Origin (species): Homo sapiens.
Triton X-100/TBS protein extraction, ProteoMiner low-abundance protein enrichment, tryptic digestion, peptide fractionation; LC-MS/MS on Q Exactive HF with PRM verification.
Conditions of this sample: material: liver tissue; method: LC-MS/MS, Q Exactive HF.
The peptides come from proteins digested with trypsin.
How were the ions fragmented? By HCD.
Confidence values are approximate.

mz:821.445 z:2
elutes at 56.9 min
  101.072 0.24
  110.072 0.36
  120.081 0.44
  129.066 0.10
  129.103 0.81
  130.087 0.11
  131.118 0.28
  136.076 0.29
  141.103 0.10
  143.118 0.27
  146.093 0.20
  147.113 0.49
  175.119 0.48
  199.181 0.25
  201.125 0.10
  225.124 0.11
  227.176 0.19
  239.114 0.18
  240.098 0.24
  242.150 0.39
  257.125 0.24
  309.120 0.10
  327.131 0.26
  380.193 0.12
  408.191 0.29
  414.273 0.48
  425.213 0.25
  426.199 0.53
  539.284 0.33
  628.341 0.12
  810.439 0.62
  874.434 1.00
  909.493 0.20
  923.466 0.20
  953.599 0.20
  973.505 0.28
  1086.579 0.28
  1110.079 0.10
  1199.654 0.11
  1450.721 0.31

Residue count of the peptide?
Length: 15 residues.

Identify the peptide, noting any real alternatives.
QQSVLLVPM(+15.99)DTPGIK (confidence 99%)

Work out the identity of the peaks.
y1 at 147.11, y4 at 414.27, y8 at 874.43, y9 at 973.51, y10 at 1086.58, y11 at 1199.65, b2 at 257.13, y1-H2O at 129.10, y1-NH3 at 130.09, y7-H2O++ at 380.19, y8-CH4SO at 810.44, b2-H2O at 239.11, b2-NH3 at 240.10, b3-NH3 at 327.13, b4-H2O at 425.21, b4-NH3 at 426.20, b5-NH3 at 539.28, a1 at 101.07, internal-LL-CO at 199.18, internal-LL at 227.18